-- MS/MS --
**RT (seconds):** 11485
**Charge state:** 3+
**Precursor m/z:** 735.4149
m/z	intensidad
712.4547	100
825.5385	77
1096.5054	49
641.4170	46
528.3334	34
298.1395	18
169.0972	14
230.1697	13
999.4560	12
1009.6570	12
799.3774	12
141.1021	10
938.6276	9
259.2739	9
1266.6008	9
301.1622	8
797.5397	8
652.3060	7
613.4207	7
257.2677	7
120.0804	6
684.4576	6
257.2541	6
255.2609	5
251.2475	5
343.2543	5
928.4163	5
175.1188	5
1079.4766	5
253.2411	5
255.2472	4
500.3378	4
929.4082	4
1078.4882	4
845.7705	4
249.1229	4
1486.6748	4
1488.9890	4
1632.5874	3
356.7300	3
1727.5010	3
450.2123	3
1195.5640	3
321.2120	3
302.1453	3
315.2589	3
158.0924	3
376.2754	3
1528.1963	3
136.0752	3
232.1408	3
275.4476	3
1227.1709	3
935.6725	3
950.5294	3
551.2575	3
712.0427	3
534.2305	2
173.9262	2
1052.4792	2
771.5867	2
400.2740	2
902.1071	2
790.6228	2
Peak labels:
| m/z | ion |
|---|---|
| 175.12 | y1 |
| 232.14 | y2 |
| 450.21 | y4 |
| 551.26 | y5 |
| 652.31 | y6 |
| 799.38 | y7 |
| 928.42 | y8 |
| 999.46 | y9 |
| 1096.51 | y10 |
| 1195.56 | y11 |
| 1266.60 | y12 |
| 343.25 | b1 |
| 400.27 | b2 |
| 528.33 | b3 |
| 641.42 | b4 |
| 712.45 | b5 |
| 825.54 | b6 |
| 938.63 | b7 |
| 1009.66 | b8 |
| 158.09 | y1-NH3 |
| 301.16 | y3-H2O |
| 302.15 | y3-NH3 |
| 534.23 | y5-NH3 |
| 1078.49 | y10-H2O |
| 1079.48 | y10-NH3 |
| 315.26 | a1 |
| 500.34 | a3 |
| 613.42 | a4 |
| 684.46 | a5 |
| 797.54 | a6 |
| 141.10 | int(PA-CO) |
| 169.10 | int(PA) |
| 249.12 | int(FT) |
| 298.14 | int(PAE) |
| 120.08 | imm. F |
| 230.17 | intact tag |
Rank 1: (+229.16)-IGQLALIAVPAEFTTMSGR (0.99)
PTMs: a TMT 6/10/11-plex tag on the N-terminus
Chemical formula: C96[13C]4H167N24[15N]O28S
Precursor error: -0.4 ppm
Cleavages seen: 17 of 18
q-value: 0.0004
Protein match: Neutral ceramidase (MGAL_10B062732, A0A8B6BSA5)
Protein's organism: Mytilus galloprovincialis
Measured neutral mass: 2203.223 Da

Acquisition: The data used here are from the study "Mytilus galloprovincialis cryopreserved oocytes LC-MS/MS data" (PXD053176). The sample was sourced from Mytilus galloprovincialis. The sample: material: oocytes; multiplexed conditions: seawater control, DMSO 1.5 M, ethylene glycol 1.5 M, each cryoprotectant with flash freezing or monitored slow freezing; fraction: 8. Proteins were subjected to digestion with trypsin. The measurements were made on LTQ Orbitrap Elite.